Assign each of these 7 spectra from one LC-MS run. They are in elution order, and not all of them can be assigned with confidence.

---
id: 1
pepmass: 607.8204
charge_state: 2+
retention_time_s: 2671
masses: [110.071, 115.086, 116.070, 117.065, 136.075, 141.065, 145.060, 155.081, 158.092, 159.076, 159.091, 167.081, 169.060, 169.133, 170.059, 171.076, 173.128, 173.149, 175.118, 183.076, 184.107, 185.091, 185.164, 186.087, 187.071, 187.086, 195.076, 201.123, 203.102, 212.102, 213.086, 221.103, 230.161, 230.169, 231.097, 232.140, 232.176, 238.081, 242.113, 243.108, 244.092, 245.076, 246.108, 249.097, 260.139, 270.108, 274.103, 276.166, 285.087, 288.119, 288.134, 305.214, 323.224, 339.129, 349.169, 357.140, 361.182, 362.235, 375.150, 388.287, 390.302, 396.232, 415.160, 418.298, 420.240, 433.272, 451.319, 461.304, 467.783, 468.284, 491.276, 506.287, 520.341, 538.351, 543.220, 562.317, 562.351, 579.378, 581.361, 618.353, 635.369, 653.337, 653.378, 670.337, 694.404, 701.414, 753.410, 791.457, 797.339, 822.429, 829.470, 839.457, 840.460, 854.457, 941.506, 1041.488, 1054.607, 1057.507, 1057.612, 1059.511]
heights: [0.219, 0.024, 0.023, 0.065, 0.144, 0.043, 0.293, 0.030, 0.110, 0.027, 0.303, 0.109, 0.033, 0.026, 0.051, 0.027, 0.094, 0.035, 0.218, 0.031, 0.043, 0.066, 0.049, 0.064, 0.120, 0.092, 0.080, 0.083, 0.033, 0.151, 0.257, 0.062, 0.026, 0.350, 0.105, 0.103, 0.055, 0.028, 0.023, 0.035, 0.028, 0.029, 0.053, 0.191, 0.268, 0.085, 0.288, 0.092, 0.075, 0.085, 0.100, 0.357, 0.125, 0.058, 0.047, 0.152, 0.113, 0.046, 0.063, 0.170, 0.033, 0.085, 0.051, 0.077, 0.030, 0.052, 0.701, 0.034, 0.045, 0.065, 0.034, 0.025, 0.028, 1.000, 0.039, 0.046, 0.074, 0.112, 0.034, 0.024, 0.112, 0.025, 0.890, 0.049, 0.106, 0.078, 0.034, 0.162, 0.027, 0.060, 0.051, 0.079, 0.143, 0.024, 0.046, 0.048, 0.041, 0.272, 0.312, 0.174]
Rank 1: (tmtpro)-IYASDEGR
Posterior probability: 40%
Lower-ranked matches: something unlisted 60%
Matched peaks:
ion	m/z
tag ion	305.214
y1	175.118
immonium Y	136.075
y3	361.182
y1-17	158.092
y2	232.140
b1	418.298
b2	581.361
a1	390.302
y7	797.339
b5	854.457

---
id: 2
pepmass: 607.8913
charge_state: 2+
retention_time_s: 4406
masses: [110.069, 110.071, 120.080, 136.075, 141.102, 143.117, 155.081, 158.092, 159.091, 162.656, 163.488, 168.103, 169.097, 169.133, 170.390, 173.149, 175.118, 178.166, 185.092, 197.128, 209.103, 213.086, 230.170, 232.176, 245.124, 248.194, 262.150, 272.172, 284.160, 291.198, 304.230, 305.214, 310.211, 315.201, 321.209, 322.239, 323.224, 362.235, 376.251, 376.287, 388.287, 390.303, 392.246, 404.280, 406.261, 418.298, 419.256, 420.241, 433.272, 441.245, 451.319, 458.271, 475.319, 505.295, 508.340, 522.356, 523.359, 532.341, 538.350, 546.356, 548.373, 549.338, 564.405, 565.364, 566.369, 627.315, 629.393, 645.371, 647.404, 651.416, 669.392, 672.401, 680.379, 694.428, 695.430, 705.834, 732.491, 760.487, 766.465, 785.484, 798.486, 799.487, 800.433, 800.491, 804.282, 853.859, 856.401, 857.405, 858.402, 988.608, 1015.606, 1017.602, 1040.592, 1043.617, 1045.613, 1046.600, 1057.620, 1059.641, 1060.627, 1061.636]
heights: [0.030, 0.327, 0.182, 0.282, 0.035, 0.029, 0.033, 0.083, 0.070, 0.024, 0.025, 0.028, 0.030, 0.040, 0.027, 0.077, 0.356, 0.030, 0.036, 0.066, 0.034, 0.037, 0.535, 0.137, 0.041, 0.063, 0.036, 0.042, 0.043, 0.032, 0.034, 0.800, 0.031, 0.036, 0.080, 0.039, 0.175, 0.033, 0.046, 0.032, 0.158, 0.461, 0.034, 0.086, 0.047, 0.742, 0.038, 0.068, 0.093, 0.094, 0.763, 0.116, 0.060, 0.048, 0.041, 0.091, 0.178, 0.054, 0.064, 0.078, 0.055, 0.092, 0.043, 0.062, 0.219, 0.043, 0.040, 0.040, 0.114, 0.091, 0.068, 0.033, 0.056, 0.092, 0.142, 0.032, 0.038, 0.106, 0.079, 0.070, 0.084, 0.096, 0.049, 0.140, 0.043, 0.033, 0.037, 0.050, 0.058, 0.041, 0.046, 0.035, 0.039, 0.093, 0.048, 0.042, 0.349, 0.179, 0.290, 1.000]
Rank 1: no confident match

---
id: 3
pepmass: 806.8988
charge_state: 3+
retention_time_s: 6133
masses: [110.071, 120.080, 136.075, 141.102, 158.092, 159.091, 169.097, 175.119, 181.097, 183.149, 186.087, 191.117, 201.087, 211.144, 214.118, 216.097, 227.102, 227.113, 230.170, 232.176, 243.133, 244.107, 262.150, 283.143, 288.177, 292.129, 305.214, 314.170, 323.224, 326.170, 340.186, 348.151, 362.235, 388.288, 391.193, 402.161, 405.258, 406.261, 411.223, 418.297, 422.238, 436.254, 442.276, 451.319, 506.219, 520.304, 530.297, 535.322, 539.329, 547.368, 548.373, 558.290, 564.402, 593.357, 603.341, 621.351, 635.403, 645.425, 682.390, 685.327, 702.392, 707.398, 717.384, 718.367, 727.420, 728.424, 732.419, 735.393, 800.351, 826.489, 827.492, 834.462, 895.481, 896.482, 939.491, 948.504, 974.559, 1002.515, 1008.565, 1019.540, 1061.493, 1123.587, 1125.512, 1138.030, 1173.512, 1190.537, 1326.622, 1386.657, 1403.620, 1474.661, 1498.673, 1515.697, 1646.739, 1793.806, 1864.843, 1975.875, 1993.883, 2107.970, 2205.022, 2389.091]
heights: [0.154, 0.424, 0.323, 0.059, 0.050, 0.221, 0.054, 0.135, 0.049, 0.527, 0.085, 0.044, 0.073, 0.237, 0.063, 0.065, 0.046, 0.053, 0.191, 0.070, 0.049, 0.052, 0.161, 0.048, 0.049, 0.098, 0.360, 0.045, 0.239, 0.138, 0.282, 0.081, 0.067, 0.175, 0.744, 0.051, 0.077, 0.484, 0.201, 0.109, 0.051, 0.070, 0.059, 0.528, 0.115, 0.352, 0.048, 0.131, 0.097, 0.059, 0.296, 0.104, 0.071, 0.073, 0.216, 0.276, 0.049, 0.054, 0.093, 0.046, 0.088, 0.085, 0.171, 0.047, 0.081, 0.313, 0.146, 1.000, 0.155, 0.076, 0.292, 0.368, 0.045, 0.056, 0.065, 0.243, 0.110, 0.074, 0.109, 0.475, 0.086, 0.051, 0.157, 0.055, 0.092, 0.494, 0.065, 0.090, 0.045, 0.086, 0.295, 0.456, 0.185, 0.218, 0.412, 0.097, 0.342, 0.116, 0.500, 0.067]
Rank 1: not identified

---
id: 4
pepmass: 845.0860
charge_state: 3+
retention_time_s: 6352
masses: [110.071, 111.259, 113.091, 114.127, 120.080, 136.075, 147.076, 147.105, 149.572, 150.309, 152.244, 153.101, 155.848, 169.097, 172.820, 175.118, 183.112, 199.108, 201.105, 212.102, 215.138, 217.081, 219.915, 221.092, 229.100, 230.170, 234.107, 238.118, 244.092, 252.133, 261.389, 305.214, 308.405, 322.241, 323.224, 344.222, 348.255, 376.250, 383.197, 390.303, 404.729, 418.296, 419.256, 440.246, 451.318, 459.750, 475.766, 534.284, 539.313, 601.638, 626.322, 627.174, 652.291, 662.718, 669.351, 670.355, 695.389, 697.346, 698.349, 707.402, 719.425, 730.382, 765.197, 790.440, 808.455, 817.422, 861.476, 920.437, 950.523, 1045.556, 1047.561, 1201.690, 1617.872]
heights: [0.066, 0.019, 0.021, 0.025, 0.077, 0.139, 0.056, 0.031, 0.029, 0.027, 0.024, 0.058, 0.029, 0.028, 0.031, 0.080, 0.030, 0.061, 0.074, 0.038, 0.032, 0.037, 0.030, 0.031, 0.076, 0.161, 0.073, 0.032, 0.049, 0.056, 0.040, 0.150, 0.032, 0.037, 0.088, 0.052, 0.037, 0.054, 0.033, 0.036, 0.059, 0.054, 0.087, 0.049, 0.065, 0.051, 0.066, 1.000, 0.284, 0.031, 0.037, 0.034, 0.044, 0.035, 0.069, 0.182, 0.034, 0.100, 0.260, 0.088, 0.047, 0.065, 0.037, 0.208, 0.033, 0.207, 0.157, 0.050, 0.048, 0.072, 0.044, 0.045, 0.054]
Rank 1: no reliable match

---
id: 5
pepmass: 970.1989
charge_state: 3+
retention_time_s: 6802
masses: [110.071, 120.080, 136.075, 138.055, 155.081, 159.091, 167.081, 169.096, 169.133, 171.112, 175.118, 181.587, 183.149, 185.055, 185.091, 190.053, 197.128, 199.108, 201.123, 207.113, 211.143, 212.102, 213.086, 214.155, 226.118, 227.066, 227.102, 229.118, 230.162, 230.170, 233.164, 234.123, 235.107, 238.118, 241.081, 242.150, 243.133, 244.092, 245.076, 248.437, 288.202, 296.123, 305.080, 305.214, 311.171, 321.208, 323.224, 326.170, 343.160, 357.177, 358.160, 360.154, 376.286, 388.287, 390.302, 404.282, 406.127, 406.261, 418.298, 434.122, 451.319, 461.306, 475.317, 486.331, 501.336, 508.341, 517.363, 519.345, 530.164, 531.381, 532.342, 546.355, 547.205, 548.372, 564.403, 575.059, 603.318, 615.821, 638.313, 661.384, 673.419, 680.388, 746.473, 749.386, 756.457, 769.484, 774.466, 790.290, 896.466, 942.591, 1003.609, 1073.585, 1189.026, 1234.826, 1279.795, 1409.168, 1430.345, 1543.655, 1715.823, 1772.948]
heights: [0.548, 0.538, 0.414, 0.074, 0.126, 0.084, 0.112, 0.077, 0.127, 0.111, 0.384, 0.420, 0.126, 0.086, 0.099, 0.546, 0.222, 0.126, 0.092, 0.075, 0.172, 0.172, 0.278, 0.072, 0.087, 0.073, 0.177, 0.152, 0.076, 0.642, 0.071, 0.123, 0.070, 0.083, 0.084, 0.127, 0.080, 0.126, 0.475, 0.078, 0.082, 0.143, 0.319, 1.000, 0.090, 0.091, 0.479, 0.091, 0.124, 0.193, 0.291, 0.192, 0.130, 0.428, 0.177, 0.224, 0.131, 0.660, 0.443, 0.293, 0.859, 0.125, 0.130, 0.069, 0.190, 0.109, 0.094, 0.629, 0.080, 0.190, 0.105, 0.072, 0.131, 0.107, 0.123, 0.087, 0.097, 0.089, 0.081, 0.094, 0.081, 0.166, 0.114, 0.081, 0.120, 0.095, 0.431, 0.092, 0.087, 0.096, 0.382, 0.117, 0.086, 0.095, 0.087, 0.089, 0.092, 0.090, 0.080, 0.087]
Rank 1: (ac)-M(ox)DELQDVQLTEIK(tmtpro)PLLNDK(tmtpro)
Posterior probability: 75%
Lower-ranked matches: something unlisted 25%
Matched peaks:
ion	m/z
tag ion	305.214
y1	451.319
b1	190.053
y6	1003.609
b2	305.080
b3	434.122
y3	680.388
b4	547.205
a3	406.127
b6	790.290
b2-64	241.081

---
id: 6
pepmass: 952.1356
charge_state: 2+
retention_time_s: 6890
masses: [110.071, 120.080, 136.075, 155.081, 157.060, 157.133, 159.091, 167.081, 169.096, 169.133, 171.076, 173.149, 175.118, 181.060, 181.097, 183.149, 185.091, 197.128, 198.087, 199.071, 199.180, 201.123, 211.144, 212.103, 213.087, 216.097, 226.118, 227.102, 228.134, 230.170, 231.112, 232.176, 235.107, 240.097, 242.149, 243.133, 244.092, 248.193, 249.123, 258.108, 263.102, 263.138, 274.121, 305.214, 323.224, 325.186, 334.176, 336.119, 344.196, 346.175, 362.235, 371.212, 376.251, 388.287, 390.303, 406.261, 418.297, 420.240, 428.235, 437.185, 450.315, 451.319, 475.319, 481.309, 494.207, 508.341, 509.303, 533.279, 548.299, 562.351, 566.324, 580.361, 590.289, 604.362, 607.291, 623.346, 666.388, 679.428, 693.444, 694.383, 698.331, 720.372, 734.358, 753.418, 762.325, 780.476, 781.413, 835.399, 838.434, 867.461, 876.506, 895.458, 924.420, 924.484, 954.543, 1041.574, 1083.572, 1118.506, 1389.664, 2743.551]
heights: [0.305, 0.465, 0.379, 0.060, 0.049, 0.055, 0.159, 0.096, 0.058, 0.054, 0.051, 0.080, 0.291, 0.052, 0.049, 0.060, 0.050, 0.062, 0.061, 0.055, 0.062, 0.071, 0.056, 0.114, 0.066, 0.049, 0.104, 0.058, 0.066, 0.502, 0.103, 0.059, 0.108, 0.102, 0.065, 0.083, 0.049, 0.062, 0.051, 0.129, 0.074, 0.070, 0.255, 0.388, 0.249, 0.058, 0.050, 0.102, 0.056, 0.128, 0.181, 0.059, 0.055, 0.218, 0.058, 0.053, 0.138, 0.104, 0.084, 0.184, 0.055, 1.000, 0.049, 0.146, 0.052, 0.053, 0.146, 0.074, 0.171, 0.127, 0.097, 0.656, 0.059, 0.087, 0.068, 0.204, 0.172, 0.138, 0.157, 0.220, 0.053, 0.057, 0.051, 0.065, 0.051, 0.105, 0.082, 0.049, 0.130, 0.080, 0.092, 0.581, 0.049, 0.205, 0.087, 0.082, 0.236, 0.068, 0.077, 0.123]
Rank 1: unassigned

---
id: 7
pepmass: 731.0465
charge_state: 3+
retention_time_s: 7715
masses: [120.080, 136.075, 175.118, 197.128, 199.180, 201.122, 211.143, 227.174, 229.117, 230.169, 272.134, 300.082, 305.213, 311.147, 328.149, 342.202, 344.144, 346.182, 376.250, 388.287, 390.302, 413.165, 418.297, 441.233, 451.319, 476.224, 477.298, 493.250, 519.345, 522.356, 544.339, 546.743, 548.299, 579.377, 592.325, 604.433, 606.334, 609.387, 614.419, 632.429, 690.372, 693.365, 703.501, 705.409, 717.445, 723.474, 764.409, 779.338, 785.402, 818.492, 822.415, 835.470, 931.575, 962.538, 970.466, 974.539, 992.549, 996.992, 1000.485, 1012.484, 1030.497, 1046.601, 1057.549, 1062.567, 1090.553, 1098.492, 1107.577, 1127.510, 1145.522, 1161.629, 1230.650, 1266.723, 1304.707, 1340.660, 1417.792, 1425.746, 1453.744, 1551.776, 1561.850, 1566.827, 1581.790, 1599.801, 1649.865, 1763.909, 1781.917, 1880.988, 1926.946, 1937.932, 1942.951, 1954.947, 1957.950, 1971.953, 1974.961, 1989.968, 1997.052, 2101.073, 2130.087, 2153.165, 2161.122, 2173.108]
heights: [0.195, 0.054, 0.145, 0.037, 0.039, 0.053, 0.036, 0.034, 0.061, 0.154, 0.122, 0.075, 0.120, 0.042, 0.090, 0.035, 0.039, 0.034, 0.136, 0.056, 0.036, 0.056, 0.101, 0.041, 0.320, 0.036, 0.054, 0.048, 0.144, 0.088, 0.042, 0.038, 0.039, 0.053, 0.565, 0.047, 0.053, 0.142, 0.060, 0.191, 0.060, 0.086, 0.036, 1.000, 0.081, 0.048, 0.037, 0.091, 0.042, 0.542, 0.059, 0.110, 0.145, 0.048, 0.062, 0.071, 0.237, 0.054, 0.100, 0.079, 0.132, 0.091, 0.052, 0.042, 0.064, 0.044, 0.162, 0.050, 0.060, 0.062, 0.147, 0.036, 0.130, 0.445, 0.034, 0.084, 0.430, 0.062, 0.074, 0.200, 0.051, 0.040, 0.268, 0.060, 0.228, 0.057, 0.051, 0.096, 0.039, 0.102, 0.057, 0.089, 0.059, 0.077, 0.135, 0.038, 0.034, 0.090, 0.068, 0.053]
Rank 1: not identified

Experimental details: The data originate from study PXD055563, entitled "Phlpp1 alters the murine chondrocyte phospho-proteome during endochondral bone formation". The biological material was derived from Mus musculus. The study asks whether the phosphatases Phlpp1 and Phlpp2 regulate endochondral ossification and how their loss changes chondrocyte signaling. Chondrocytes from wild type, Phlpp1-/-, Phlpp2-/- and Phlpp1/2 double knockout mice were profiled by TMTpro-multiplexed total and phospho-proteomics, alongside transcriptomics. Recorded for this sample: material: chondrocytes; extract: total protein (unenriched); fraction: 10. Proteolytic enzyme: trypsin. Instrument | Orbitrap Fusion Lumos.